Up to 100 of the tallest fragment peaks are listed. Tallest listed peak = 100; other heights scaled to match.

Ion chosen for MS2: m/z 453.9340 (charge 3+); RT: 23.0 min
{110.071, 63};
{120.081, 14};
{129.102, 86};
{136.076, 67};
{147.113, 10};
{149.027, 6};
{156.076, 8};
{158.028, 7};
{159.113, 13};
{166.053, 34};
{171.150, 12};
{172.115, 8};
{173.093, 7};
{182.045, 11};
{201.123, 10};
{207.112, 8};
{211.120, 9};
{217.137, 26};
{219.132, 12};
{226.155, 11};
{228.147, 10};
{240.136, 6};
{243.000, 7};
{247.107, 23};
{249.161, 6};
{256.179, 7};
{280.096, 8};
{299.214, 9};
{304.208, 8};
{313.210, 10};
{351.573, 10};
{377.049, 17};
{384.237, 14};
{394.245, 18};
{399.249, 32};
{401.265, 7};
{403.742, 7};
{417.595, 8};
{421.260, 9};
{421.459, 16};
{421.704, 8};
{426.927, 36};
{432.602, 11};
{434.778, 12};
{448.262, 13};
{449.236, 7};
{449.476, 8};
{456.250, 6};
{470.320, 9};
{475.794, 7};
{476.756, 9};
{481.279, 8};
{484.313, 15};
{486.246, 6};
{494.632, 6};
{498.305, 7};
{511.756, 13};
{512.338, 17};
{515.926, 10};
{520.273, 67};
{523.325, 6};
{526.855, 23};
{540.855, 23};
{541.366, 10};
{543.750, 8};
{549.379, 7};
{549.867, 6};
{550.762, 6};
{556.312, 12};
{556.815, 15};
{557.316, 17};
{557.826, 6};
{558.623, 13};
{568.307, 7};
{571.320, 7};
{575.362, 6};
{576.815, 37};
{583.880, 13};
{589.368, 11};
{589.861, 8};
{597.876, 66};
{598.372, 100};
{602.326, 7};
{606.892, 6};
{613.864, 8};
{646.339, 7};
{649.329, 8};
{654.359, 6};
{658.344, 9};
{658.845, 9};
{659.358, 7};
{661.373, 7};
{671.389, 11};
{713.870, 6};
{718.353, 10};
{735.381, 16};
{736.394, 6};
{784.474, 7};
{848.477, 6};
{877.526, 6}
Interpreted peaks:
mz,ion
597.88,b10(2+)
166.05,y1
540.86,b9(2+)
512.34,b4
735.38,y6
484.31,b8(2+)
384.24,b3
120.08,b2-17(2+)
448.26,prec-17(3+)
434.78,b7(2+)
432.60,prec-64(3+)
589.37,b10-17(2+)
671.39,y6-64
718.35,y6-17
313.21,b5(2+)
304.21,b5-18(2+)
280.10,y2
256.18,b2
784.47,y7-64
475.79,b8-17(2+)
848.48,y7
Peptide call: RVQKLSRVINM[+15.9949] (99%)
Error: -1.1 ppm
Intensity explained: 22%
Backbone bonds with an ion: 8 of 10
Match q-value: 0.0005
Protein match: 26S proteasome non-ATPase regulatory subunit 6 (PSMD6, Q15008)
Species: Homo sapiens
Residues the ladder does not order: R1-V2, S6-R7

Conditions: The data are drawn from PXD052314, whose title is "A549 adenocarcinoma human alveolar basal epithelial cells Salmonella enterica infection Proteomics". Species listed for the study: Escherichia coli and Homo sapiens. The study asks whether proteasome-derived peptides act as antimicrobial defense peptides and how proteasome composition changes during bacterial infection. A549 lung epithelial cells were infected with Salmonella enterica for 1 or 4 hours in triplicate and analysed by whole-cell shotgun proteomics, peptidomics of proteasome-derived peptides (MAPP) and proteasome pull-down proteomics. Experimental condition: strain: A549; material: cells. The peptides went into the measurement without being digested by a protease. Acquired on Orbitrap Exploris 480 with HCD.